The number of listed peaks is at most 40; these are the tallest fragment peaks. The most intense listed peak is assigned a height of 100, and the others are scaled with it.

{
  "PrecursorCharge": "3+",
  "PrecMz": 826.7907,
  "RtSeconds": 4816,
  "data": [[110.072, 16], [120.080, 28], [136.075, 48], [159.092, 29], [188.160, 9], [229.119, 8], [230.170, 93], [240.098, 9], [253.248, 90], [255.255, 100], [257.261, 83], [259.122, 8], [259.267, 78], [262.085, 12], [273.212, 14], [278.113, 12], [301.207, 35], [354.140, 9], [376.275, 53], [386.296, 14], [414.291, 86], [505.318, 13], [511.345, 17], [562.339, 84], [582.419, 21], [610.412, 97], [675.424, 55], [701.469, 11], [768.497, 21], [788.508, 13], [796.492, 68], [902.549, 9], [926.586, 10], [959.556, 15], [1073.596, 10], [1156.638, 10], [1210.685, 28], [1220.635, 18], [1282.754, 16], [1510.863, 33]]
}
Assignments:
b4 610.41
tag ion 230.17
b2 414.29
y3 562.34
b5 796.49
y4 675.42
y1 376.28
Imm-Y 136.08
b1 301.21
Imm-W 159.09
a5 768.50
a4 582.42
b8 1220.64
b3 511.35
b6 959.56
a2 386.30
a1 273.21
y5 788.51
y2 505.32
NM[Oxidation] internal 262.09
YN internal 278.11
b8-CH4SO 1156.64
b7 1073.60
y6 902.55
VE internal 229.12
Likeliest peptide: [TMT6plex]-ALPVWYNM[Oxidation]VEQNLIGEK[TMT6plex]
Chance of being right: 0.99
Modifications: a TMT 6/10/11-plex tag on the N-terminus, oxidation on M8 and a TMT 6/10/11-plex tag on K17; Calculated monoisotopic mass: 2477.3394 Da; Precursor mass error: +4.4 ppm; Bonds covered: 14 of 16; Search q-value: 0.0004; Neutral mass: 2477.350 Da

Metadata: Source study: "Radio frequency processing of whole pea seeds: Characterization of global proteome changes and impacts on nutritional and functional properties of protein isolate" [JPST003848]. The specimen is from Lathyrus oleraceus subsp. oleraceus. Experimental condition: material: seed protein isolate. Peptides were produced with trypsin as the protease. Run on Q Exactive.